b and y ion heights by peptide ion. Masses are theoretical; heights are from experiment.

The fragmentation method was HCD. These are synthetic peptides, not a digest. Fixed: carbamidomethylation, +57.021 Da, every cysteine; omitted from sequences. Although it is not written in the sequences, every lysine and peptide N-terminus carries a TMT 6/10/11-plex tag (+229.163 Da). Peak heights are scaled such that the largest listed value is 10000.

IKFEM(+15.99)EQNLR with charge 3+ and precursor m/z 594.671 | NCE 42
175.119:10000 y1,
288.203:1700 y2,
343.254:4099 b1,
350.760:3601 b2^2+,
402.246:1100 y3,
424.294:3401 b3^2+,
488.815:9800 b4^2+,
530.305:5698 y4,
562.333:700 b5^2+,
626.854:600 b6^2+,
659.347:3899 y5,
700.512:300 b2

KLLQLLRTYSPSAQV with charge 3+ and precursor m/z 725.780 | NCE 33
118.086:595 y1,
246.145:1786 y2,
294.218:595 b1^2+,
350.760:834 b2^2+,
407.302:2025 b3^2+,
471.331:1667 b4^2+,
501.267:953 y5,
527.873:1072 b5^2+,
662.466:714 b7^2+,
712.990:476 b8^2+,
794.521:1548 b9^2+,
838.037:3692 b10^2+,
930.080:8337 b12^2+,
965.598:10000 b13^2+,
1029.627:1906 b14^2+,
1234.679:476 y11

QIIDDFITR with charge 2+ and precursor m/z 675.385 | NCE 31
175.119:2700 y1,
276.167:400 y2,
358.229:3000 b1,
471.313:2000 b2,
536.319:10000 y4,
584.397:500 b3,
651.346:6201 y5,
699.424:5400 b4,
766.373:1300 y6,
814.451:9800 b5,
879.457:1700 y7,
961.519:3501 b6,
992.541:3101 y8,
1074.603:2100 b7,
1175.651:1200 b8

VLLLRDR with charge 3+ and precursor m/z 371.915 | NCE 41
175.119:7002 y1,
223.627:100 y3^2+,
280.169:200 y4^2+,
290.146:1700 y2,
329.239:10000 b1,
336.711:600 y5^2+,
393.253:1100 y6^2+,
442.323:5801 b2,
555.407:1300 b3,
559.331:100 y4,
785.499:200 y6

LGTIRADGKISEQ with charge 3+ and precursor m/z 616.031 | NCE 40
147.076:3301 y1,
276.119:300 y2,
343.254:2000 b1,
363.151:700 y3,
385.758:2500 b5^2+,
400.276:1600 b2,
421.276:300 b6^2+,
476.235:300 y4,
478.790:10000 b7^2+,
501.323:6201 b3,
614.407:2200 b4,
673.385:300 y10^2+,
685.930:400 b9^2+,
752.420:2000 y12^2+,
890.514:3899 y6,
956.573:900 b7,
1005.541:600 y7,
1013.594:900 b8,
1076.578:1000 y8

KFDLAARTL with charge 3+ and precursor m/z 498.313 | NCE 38
132.102:700 y1,
233.150:1200 y2,
294.218:1100 b1^2+,
367.752:400 b2^2+,
425.265:10000 b3^2+,
460.288:2300 y4,
481.807:2200 b4^2+,
517.326:3701 b5^2+,
531.325:1600 y5,
552.845:1801 b6^2+,
644.409:3000 y6,
759.436:400 y7,
906.504:500 y8

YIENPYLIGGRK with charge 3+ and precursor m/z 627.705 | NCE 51
376.276:4700 y1,
393.234:9902 b1,
506.318:5801 b2,
566.856:500 y8^2+,
635.360:9502 b3,
646.420:1100 y4,
749.403:10000 b4,
759.504:900 y5,
872.588:400 y6,
1035.651:400 y7,
1132.704:1200 y8

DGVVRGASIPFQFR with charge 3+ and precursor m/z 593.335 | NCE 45
175.119:8599 y1,
322.187:1700 y2,
345.197:3301 b1,
347.687:800 y5^2+,
378.732:1400 b5^2+,
402.219:4399 b2,
407.243:400 b6^2+,
442.761:700 b7^2+,
450.246:1700 y3,
486.277:7900 b8^2+,
501.287:9502 b3,
542.819:6001 b9^2+,
591.346:2200 b10^2+,
597.314:2300 y4,
600.355:3601 b4,
664.880:900 b11^2+,
694.367:10000 y5,
717.404:3301 y13^2+,
728.909:400 b12^2+,
807.451:800 y6,
894.483:1400 y7,
965.520:700 y8,
971.547:600 b8,
1022.542:2800 y9,
1084.631:500 b9

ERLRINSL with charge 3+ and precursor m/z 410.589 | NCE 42
132.102:10000 y1,
219.134:3794 y2,
258.161:7588 b2^2+,
314.703:1724 b3^2+,
359.213:4827 b1,
392.753:4138 b4^2+,
436.277:690 y7^2+,
449.295:6206 b5^2+,
506.317:2413 b6^2+,
515.314:2413 b2,
602.362:2759 y5,
628.398:3103 b3,
715.446:1724 y6

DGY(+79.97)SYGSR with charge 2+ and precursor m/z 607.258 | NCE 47
175.119:10000 y1,
262.151:2400 y2,
319.172:3501 y3,
345.197:6602 b1,
402.219:5298 b2,
482.236:1400 y4,
569.268:1500 y5,
645.248:4099 b3,
732.280:4299 b4,
869.319:3799 y7,
895.344:700 b5,
952.365:800 b6

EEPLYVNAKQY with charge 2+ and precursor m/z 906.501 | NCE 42
359.213:9902 b1,
488.255:10000 b2,
585.308:4199 b3,
667.398:2400 y3,
698.392:6602 b4,
738.435:2100 y4,
751.935:500 b9^2+,
852.478:2700 y5,
861.456:5698 b5,
951.546:1899 y6,
960.524:2100 b6,
1074.567:2000 b7,
1114.609:1000 y7,
1145.604:900 b8,
1227.693:200 y8,
1324.746:900 y9